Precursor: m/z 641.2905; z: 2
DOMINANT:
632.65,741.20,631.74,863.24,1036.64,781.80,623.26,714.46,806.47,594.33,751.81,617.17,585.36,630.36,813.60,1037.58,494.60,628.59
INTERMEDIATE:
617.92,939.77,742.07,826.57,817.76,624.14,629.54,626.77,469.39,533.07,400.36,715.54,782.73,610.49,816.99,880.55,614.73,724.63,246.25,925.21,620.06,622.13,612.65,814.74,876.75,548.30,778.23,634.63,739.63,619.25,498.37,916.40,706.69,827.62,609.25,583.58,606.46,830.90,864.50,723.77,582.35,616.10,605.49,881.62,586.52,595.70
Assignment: [-17.0265]-QDLEVESHDAR
Confidence in the match: 0.90
PTMs: cyclisation to pyroglutamate on the N-terminus
Molecular formula: C52H80N16O22
Precursor mass error: +2.4 ppm
Intensity explained: 25%
Backbone bonds with an ion: 5 of 10
Measured neutral mass: 1280.566 Da
Explained peaks: 246.25 = y2, 469.39 = b4, 498.37 = y4, 585.36 = y5, 586.52 = y5 isotope, 632.65 = parent-H2O++, 714.46 = y6, 715.54 = y6 isotope, 813.60 = y7, 814.74 = y7 isotope, 1036.64 = b9, 1037.58 = b9 isotope

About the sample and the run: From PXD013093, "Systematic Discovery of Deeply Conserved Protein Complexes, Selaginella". organism=Selaginella moellendorffii. Sample conditions: run type: fraction series; material: green tissue; extract: native protein extract, size exclusion chromatography; fraction: SEC fraction 23. Digestion of the proteins employed trypsin. Run on Orbitrap Fusion Lumos. Low-resolution MS/MS; allow 0.5 m/z on fragment masses.